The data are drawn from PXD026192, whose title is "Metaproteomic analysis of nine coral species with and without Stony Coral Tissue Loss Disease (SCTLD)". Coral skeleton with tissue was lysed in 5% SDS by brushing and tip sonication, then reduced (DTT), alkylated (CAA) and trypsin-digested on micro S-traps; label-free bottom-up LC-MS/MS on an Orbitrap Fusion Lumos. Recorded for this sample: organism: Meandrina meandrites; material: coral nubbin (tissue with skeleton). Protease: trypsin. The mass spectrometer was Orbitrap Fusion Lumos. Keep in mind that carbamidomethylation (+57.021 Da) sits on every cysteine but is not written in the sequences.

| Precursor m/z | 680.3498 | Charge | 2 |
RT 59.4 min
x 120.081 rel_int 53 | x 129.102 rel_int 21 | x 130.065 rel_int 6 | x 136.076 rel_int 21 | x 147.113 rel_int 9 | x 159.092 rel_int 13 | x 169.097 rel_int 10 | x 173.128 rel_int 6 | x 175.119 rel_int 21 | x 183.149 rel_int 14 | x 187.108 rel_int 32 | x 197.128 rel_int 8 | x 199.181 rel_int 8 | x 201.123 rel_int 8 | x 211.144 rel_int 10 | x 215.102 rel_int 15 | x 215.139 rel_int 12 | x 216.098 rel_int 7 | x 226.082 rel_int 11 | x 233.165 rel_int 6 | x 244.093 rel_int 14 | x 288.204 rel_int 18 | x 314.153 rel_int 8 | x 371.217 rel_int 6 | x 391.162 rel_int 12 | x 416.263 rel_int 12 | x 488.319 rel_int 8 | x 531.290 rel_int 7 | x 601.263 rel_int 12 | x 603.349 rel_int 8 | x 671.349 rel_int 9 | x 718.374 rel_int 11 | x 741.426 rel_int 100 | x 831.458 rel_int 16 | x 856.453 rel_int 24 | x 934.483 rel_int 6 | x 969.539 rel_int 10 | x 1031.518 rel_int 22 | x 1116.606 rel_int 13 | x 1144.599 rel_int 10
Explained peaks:
| m/z | ion |
|---|---|
| 175.119 | y1 +R |
| 288.204 | y2 +L |
| 416.263 | y3 +Q |
| 531.290 | y4 +D |
| 741.426 | y6 +PL |
| 371.217 | y6++ |
| 856.453 | y7 +D |
| 969.539 | y8 +L |
| 1116.606 | y9 +F |
| 244.093 | b2 +QN(+0.98) |
| 391.162 | b3 +F |
| 226.082 | b2-H2O |
| 601.263 | b5-H2O |
| 216.098 | a2 |
| 671.349 | prec-H2O++ |
| 183.149 | int. PL-CO |
| 211.144 | int. PL |
| 120.081 | imm. F |
Candidates:
1. QN(+0.98)FLDPLDQLR, fair
2. Q(+0.98)NFLDPLDQLR, speculative
Precursor neutral mass: 1358.685 Da